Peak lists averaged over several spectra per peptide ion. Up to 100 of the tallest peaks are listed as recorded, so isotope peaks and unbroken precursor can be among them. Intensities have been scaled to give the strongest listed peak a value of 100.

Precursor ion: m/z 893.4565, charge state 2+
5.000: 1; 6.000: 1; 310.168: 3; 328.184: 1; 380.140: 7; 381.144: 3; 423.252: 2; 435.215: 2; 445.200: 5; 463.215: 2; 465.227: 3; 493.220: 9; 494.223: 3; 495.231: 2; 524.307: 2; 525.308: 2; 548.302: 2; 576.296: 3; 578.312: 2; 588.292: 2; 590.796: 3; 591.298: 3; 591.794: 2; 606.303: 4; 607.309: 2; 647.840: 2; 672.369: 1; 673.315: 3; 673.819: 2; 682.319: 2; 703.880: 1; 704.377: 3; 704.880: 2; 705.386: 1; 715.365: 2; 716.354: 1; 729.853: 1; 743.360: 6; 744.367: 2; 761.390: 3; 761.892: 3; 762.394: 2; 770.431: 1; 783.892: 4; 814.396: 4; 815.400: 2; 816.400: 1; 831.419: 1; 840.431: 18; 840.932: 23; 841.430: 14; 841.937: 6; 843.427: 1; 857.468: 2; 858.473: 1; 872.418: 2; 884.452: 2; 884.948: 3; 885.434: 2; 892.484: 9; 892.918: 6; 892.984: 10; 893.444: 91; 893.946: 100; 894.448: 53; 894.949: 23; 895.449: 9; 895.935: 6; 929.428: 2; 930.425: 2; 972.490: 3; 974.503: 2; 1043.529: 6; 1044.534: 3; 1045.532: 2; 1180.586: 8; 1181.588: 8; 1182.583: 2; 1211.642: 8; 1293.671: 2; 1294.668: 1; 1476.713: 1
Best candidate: TYDLIHADSVFTLYK (secure)
Calculated monoisotopic mass: 1784.8985 Da; Share of listed intensity explained: 80%
Marked peaks: 310.168 is y2; 380.140 is b3; 381.144 is b3 isotope; 423.252 is y3; 435.215 is int SVFT; 465.227 is a4; 493.220 is b4; 494.223 is b4 isotope; 495.231 is b4 2nd isotope; 524.307 is y4; 578.312 is a5; 588.292 is b5-H2O; 590.796 is y10^2+; 591.298 is y10^2+ isotope; 591.794 is y10^2+ 2nd isotope; 606.303 is b5; 607.309 is b5 isotope; 673.315 is b12-H2O^2+; 673.819 is b12-H2O^2+ isotope; 682.319 is b12^2+; 703.880 is y12^2+; 715.365 is a6; 729.853 is b13-H2O^2+; 743.360 is b6; 744.367 is b6 isotope; 761.390 is y13^2+; 761.892 is y13^2+ isotope; 762.394 is y13^2+ 2nd isotope; 770.431 is y6; 814.396 is b7; 815.400 is b7 isotope; 816.400 is b7 2nd isotope; 840.431 is y7-NH3; 841.430 is y7-NH3 isotope; 857.468 is y7; 858.473 is y7 isotope; 884.452 is parent-H2O^2+; 884.948 is parent-H2O^2+ isotope; 885.434 is parent-H2O^2+ 2nd isotope; 893.444 is parent^2+; 893.946 is parent^2+ isotope; 894.448 is parent^2+ 2nd isotope; 894.949 is parent^2+ 3rd isotope; 929.428 is b8; 930.425 is b8 isotope; 972.490 is y8; 1043.529 is y9; 1044.534 is y9 isotope; 1045.532 is y9 2nd isotope; 1180.586 is y10; 1181.588 is y10 isotope; 1182.583 is y10 2nd isotope; 1293.671 is y11; 1294.668 is y11 isotope; 1476.713 is b13

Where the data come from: Sample source (organism): Zea mays. The method of fragmentation was CID.